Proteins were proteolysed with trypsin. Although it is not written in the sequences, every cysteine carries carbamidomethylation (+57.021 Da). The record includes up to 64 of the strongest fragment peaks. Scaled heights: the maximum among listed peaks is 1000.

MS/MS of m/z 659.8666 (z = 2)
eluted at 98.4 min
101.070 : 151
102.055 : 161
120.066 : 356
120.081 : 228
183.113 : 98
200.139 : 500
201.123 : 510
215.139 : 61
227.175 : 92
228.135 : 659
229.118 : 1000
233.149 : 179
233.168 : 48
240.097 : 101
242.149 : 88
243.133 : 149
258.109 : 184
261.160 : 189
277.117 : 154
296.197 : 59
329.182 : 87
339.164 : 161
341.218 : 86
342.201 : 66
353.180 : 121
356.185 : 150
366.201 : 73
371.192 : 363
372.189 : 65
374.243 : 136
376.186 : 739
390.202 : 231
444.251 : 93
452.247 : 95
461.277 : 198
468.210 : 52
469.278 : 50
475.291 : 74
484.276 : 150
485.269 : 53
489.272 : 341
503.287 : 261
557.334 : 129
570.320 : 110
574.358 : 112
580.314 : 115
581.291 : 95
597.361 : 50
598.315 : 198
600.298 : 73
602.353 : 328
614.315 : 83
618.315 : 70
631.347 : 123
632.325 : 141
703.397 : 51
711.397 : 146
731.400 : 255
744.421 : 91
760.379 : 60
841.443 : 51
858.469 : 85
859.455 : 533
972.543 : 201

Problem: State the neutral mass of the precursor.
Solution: Evaluating 2 × (m/z − 1.00728) gives 1317.719 Da.

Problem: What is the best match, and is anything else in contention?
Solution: VEFLLEQINIT
Match probability: 99%
Also possible: none

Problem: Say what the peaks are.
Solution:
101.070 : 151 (Imm-Q)
102.055 : 161 (y1-H2O)
120.066 : 356 (y1)
120.081 : 228 (Imm-F)
183.113 : 98 (unknown)
200.139 : 500 (internal IN-CO)
201.123 : 510 (a2)
215.139 : 61 (y2-H2O)
227.175 : 92 (internal LL)
228.135 : 659 (internal IN)
229.118 : 1000 (b2)
233.149 : 179 (y2)
233.168 : 48 (unknown)
240.097 : 101 (internal EQ-H2O)
242.149 : 88 (internal QI)
243.133 : 149 (internal LE)
258.109 : 184 (internal EQ)
261.160 : 189 (internal FL)
277.117 : 154 (internal EF)
296.197 : 59 (unknown)
329.182 : 87 (y3-H2O)
339.164 : 161 (unknown)
341.218 : 86 (internal INI)
342.201 : 66 (unknown)
353.180 : 121 (internal LEQ-H2O)
356.185 : 150 (unknown)
366.201 : 73 (unknown)
371.192 : 363 (internal LEQ)
372.189 : 65 (internal EFL-H2O)
374.243 : 136 (internal FLL)
376.186 : 739 (b3)
390.202 : 231 (internal EFL)
444.251 : 93 (unknown)
452.247 : 95 (unknown)
461.277 : 198 (a4)
468.210 : 52 (unknown)
469.278 : 50 (internal QINI)
475.291 : 74 (unknown)
484.276 : 150 (internal LLEQ)
485.269 : 53 (unknown)
489.272 : 341 (b4)
503.287 : 261 (internal EFLL)
557.334 : 129 (unknown)
570.320 : 110 (y5-H2O)
574.358 : 112 (a5)
580.314 : 115 (unknown)
581.291 : 95 (unknown)
597.361 : 50 (unknown)
598.315 : 198 (unknown)
600.298 : 73 (unknown)
602.353 : 328 (b5)
614.315 : 83 (unknown)
618.315 : 70 (unknown)
631.347 : 123 (unknown)
632.325 : 141 (unknown)
703.397 : 51 (a6)
711.397 : 146 (unknown)
731.400 : 255 (b6)
744.421 : 91 (unknown)
760.379 : 60 (unknown)
841.443 : 51 (b7-H2O)
858.469 : 85 (unknown)
859.455 : 533 (b7)
972.543 : 201 (b8)